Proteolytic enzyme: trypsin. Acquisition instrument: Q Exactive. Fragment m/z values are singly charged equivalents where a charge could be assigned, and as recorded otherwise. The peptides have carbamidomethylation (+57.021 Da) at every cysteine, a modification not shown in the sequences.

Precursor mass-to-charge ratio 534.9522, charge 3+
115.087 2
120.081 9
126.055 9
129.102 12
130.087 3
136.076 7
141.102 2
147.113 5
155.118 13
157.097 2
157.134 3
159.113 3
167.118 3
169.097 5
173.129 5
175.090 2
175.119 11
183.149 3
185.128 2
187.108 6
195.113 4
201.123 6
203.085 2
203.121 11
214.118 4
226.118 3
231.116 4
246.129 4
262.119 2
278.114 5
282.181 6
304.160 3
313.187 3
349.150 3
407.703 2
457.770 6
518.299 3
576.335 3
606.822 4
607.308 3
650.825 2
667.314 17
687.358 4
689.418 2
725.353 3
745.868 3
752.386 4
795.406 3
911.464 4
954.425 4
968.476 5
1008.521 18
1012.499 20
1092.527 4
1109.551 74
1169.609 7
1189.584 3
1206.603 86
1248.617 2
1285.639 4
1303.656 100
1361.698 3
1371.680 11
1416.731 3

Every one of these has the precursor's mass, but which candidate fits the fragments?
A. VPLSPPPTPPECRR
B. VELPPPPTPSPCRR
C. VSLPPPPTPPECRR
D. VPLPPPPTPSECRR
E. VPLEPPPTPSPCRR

(C)

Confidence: high, 99%
Assigned peaks: 1303.656 -> y11 | 1206.603 -> y10 | 1109.551 -> y9 | 1012.499 -> y8 | 175.119 -> y1 | 187.108 -> b2 | 201.123 -> int. SL | 282.181 -> b3-H2O | 173.129 -> int. SL-CO | 169.097 -> b2-H2O | 1092.527 -> y9-NH3 | 195.113 -> int. PP | 752.386 -> y13 2+ | 246.129 -> y3 2+ | 1285.639 -> y11-H2O | 1189.584 -> y10-NH3 | 159.113 -> a2 | 167.118 -> int. PP-CO | 1416.731 -> y12 | 407.703 -> y6 2+